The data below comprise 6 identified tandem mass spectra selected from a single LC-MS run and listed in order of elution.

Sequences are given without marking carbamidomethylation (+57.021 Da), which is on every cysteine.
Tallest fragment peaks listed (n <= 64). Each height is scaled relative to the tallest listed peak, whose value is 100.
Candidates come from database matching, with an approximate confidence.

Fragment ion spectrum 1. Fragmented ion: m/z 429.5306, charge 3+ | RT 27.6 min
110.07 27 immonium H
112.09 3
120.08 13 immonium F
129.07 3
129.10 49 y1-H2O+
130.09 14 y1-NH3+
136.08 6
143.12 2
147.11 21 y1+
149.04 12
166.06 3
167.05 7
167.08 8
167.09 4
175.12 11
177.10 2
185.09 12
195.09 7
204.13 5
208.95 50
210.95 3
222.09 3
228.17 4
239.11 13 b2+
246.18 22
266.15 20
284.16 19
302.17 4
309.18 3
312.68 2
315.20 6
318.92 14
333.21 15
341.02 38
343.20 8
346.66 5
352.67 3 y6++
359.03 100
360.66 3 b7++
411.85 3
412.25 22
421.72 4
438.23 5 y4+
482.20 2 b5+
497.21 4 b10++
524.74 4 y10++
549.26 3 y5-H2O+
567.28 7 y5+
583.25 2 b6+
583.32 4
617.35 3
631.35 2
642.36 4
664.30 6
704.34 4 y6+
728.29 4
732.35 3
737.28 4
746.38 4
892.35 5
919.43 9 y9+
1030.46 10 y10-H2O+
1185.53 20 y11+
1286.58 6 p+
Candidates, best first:
1. THEGGTHESGFK, probability 0.99
Molecular formula: C54H79N17O20; Calculated monoisotopic mass: 1285.5687 Da; Order taken from the database: S9-G10

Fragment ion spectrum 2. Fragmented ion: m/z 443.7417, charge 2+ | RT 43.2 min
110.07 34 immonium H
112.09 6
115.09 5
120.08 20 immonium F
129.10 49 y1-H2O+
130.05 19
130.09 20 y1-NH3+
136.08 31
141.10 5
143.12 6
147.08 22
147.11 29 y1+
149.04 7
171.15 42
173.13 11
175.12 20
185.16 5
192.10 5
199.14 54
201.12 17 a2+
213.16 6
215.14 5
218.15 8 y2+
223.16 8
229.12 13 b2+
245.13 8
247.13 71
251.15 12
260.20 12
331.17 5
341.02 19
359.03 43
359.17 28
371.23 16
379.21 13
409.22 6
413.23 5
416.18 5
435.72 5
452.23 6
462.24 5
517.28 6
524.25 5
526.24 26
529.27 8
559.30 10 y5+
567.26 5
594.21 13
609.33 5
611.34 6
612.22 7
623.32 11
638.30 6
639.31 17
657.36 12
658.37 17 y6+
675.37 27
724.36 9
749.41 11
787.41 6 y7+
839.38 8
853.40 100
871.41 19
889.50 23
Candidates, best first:
1. VEVFGHAK, probability 0.85
Molecular formula: C41H63N11O11; Calculated monoisotopic mass: 885.4709 Da; Order taken from the database: F4-H6

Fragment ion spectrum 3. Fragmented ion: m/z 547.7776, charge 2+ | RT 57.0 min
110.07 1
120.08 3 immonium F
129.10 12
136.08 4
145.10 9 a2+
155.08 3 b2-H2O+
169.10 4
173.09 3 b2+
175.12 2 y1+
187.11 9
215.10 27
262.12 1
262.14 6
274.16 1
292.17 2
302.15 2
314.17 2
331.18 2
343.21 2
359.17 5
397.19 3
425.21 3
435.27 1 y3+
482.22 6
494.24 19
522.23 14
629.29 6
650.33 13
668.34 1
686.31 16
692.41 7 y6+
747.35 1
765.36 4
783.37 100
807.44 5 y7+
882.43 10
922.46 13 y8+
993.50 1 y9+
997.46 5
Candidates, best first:
1. TADN(deam)GSLFLR, probability 0.90
Molecular formula: C47H75N13O17; Calculated monoisotopic mass: 1093.5404 Da; Order taken from the database: G5-L7, F8-L9

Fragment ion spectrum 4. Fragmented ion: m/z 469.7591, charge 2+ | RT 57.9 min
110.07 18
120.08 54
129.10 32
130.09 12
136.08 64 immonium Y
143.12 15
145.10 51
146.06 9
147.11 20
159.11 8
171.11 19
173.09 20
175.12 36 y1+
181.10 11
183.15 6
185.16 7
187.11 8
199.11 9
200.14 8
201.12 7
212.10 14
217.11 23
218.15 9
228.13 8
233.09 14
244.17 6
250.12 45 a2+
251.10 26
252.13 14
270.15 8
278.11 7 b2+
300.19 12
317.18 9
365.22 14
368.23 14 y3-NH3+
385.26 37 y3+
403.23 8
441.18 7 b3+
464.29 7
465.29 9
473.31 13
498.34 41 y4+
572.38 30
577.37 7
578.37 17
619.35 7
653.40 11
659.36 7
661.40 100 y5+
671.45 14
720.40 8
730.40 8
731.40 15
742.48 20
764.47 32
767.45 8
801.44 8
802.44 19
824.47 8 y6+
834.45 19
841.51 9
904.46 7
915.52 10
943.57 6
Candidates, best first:
1. NYYLPLR, probability 0.98
Molecular formula: C45H67N11O11; Calculated monoisotopic mass: 937.5022 Da; Order taken from the database: P5-L6

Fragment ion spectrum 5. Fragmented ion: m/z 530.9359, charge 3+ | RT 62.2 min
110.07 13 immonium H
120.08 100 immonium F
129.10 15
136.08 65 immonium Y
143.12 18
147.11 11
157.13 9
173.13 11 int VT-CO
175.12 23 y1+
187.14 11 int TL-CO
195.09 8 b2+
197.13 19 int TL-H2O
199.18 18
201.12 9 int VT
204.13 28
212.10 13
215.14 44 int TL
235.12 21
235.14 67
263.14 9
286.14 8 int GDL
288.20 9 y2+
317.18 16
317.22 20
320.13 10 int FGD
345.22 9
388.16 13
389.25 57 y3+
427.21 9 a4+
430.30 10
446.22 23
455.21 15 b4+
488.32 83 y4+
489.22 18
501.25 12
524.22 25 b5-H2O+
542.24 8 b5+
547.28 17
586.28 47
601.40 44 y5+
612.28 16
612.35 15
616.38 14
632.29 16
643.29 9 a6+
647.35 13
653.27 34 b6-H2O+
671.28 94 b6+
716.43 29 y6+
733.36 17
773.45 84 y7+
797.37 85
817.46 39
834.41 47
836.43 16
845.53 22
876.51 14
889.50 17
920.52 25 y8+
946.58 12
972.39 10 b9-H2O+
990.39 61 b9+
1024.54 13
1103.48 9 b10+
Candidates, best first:
1. HGPYSEFGDLVTLR, probability 0.99
Molecular formula: C72H107N19O22; Calculated monoisotopic mass: 1589.7838 Da; Order taken from the database: H1-G2, P3-Y4

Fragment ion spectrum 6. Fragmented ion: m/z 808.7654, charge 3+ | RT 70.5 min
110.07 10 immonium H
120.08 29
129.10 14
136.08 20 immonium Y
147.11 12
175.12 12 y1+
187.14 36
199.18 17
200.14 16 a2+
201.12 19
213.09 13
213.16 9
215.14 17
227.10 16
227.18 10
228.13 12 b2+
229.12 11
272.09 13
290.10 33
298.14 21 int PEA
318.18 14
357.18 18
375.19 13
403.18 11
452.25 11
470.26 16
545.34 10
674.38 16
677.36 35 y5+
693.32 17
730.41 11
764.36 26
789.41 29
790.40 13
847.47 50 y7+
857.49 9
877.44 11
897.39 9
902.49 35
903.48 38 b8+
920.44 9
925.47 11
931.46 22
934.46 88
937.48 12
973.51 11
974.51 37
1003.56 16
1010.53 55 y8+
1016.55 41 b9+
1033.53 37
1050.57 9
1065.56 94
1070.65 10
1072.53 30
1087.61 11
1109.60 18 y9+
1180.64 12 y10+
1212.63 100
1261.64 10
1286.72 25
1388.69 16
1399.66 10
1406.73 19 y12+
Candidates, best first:
1. VQHPAQELLPEAVYGLPELYR isolated at M+2, probability 0.99
Molecular formula: C112H172N28O32; Calculated monoisotopic mass: 2421.2692 Da; Order taken from the database: V1-Q2, H3-L8, P10-E11, G15-L16, P17-Y20

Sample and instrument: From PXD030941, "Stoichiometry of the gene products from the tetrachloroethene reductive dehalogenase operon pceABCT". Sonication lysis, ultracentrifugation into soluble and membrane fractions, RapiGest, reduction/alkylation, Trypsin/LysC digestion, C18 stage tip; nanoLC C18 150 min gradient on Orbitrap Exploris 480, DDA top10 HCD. enzyme=trypsin. Data acquired on Orbitrap Exploris 480.